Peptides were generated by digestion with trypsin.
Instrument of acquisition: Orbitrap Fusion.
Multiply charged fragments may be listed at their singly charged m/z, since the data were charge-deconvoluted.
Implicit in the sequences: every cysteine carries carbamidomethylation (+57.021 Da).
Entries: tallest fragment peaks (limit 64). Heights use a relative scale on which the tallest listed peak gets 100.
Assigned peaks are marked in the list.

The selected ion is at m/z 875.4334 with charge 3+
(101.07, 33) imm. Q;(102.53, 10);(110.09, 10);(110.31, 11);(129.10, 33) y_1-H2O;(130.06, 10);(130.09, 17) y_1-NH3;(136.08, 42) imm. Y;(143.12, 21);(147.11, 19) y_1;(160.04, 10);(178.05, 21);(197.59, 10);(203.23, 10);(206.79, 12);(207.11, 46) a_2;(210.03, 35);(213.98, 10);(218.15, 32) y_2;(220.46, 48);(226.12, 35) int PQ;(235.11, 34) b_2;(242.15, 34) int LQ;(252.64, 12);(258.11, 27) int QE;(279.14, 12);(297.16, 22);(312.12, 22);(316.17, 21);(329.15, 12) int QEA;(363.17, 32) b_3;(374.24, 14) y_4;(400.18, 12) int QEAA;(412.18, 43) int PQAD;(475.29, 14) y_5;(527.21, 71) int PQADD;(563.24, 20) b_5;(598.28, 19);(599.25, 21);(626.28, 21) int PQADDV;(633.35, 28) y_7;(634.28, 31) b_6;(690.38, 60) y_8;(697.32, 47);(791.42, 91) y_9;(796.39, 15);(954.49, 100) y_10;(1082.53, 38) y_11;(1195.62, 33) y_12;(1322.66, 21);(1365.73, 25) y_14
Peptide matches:
1) SFQEAAPQADDVAVLQYTGGTTGVAK (confident, 99%)
Monoisotopic mass: 2623.2766 Da
Explained intensity: 70%
Cleavages seen: 15 of 25
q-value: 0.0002
Precursor neutral mass: 2623.278 Da
Order not shown by the fragments: S1-F2, E4-A5, P7-V12, A13-V14, G20-T21, G23-V24